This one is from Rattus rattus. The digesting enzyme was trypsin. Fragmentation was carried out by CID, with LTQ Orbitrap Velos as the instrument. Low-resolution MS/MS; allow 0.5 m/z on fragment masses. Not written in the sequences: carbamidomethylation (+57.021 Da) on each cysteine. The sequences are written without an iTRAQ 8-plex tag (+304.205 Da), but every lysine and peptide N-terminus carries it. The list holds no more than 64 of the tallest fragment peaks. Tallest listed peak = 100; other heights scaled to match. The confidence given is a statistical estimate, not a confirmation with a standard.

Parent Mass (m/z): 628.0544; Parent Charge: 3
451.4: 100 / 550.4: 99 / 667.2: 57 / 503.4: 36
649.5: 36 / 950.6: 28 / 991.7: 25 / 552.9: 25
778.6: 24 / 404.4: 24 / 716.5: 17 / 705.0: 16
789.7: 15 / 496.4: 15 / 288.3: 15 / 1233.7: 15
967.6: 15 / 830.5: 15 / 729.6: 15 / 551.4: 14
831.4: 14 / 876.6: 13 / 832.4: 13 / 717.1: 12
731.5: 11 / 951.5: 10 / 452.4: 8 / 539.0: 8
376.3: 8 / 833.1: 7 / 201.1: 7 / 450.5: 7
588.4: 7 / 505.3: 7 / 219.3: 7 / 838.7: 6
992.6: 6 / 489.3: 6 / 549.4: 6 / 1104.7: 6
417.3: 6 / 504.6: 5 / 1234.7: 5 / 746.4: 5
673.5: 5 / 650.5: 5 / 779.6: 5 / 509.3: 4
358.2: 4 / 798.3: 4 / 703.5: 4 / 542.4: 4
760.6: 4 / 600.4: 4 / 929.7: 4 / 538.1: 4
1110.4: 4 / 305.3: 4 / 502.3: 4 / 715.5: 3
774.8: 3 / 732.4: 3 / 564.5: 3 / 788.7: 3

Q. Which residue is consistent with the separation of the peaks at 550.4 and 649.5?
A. The two peaks differ by 99.1; this matches valine (V), residue mass 99.1.

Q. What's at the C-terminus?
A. K, that is, lysine.

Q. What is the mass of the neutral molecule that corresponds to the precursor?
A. Neutral mass: 1881.141 Da; formula: (m/z − 1.00728) × 3.

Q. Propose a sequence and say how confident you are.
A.
- VVILM[+15.9949]DLEVVK (99%)

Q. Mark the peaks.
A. {"451.4": "y1", "550.4": "y2", "649.5": "y3", "778.6": "y4", "404.4": "b1", "503.4": "b2", "729.6": "b4", "876.6": "b5", "991.7": "b6", "496.4": "b6^2", "1104.7": "b7", "552.9": "b7^2", "1233.7": "b8", "667.2": "b9^2", "716.5": "b10^2", "760.6": "y4-H2O", "376.3": "a1", "452.4": "y1+i", "504.6": "b2+i", "551.4": "y2+i", "650.5": "y3+i", "779.6": "y4+i", "992.6": "b6+i", "1234.7": "b8+i"}

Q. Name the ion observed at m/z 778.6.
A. mz=778.6; ion=y4; description=the last 4 residues (EVVK), charge 1+

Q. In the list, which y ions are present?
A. y1, y2, y3 and y4.

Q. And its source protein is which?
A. Replication protein A subunit (Rpa1, Q7TP21, Rattus norvegicus), residues 80 to 90.